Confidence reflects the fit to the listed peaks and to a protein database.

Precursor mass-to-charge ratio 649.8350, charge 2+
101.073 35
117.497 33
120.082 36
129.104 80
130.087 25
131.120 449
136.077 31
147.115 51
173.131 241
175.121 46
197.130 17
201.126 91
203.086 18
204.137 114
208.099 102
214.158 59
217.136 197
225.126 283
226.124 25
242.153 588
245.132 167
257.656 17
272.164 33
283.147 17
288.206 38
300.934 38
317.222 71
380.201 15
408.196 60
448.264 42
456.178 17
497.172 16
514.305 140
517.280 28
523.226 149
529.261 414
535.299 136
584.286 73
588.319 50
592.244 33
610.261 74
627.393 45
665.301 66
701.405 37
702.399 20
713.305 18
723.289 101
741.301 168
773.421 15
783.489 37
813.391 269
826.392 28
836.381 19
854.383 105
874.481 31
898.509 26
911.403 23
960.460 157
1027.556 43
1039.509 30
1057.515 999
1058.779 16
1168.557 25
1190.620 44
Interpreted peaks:
147.115  y1 +K
204.137  y2 +G
317.222  y3 +I
448.264  y4 +M
535.299  y5 +S
813.391  y7 +YD
960.460  y8 +F
1057.515  y9 +P
529.261  y9^2
242.153  b2 +IQ
129.104  y1-18
130.087  y1-17
1039.509  y9-18
1168.557  y10-17
584.286  y10-18^2
225.126  b2-17
214.158  a2
217.136  int PF-28
245.132  int PF
408.196  int PFY
497.172  int YDSM
523.226  int PFYD
610.261  int PFYDS
741.301  int PFYDSM
101.073  Q immonium
120.082  F immonium
136.077  Y immonium
First choice: IQPFYDSMIGK 0.99
Elemental formula: C60H91N13O17S
Intensity explained: 67%
Bond coverage: 8 of 10
Observed mass: 1297.655 Da

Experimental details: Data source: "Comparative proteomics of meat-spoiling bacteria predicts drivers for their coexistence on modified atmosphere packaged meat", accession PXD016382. Recorded for this sample: material: bacterial cells; medium: meat simulation medium; time: exponential growth phase. Peptides were generated by digestion with trypsin. Spectra from Q Exactive HF-X, fragmentation method HCD.